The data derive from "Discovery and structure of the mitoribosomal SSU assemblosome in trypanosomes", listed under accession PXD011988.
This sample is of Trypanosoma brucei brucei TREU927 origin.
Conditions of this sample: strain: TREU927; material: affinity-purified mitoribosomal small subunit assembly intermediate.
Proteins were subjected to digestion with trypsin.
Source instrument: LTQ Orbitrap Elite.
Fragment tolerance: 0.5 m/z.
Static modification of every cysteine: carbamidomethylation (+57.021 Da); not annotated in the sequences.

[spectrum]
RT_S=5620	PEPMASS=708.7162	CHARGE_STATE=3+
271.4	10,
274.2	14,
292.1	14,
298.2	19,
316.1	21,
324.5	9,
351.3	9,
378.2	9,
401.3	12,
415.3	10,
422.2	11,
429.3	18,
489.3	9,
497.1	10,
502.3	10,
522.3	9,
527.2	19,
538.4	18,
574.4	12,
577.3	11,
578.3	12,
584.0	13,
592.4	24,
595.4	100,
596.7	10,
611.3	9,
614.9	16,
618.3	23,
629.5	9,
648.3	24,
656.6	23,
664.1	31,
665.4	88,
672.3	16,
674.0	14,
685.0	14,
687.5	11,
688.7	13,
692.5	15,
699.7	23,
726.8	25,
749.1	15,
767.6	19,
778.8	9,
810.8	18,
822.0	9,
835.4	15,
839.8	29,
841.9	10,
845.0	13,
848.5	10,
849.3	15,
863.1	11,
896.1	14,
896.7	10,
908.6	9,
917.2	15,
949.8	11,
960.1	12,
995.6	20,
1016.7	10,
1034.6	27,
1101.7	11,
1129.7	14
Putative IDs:
  N[Deamidated]SLIYLPTLLDADVGTYVR (95%)
PTMs: deamidation on N1 | Formula: C97H154N22O31 | Monoisotopic mass: 2123.1150 Da | Share of listed intensity explained: 26% | Taxon: Trypanosoma brucei | Observed mass: 2123.127 Da | Stretches of unproven order: N1-I4, L6-T8, D11-V14, T16-Y17, V18-R19
Fragment matches:
274.2	y2 +VR
538.4	y4 +TY
595.4	y5 +G
611.3	y11^2
848.5	y15^2
429.3	b4
592.4	b5 +Y
1016.7	b9
1129.7	b10 +L
577.3	y5-H2O
578.3	y5-NH3
917.2	b17-H2O^2
401.3	a4
298.2	b3-H2O or y5^2